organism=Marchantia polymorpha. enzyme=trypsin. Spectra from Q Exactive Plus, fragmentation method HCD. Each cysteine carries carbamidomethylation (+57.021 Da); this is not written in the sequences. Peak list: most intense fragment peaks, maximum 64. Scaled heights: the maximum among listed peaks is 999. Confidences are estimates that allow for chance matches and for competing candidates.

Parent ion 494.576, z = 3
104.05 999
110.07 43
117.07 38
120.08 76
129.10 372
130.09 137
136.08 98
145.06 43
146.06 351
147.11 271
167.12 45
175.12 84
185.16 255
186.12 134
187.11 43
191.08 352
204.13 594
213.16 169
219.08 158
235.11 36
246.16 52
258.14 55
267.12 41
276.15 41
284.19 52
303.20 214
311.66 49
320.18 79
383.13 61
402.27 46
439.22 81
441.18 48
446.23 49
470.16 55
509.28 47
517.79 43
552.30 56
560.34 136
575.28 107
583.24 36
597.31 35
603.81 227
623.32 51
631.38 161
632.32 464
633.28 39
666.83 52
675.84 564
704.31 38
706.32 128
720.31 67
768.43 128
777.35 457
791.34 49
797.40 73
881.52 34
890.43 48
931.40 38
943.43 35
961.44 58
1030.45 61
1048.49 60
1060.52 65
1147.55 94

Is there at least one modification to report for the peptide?
Yes; oxidation on H6.

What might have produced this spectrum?
MSGGDH(+15.99)IHAGTVVGK
Match confidence: 90%

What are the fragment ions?
- imm M, 104.05
- imm H, 110.07
- internal SG-CO, 117.07
- y1-H2O, 129.10
- y1-NH3, 130.09
- internal SG, 145.06
- y1, 147.11
- y2-H2O, 186.12
- y2-NH3, 187.11
- a2, 191.08
- y2, 204.13
- b2, 219.08
- internal GTV, 258.14
- y3, 303.20
- internal GGDH(+15.99), 383.13
- y4, 402.27
- y10-NH3++, 509.28
- y10++, 517.79
- y6, 560.34
- y12++, 603.81
- y13-H2O++, 623.32
- y7, 631.38
- y13++, 632.32
- y14-H2O++, 666.83
- y14++, 675.84
- y8, 768.43
- y9, 881.52

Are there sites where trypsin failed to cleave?
Count: 0.

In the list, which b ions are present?
b2.

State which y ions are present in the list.
y1, y2, y3, y4, y6, y7, y8, y9, y10, y12, y13 and y14.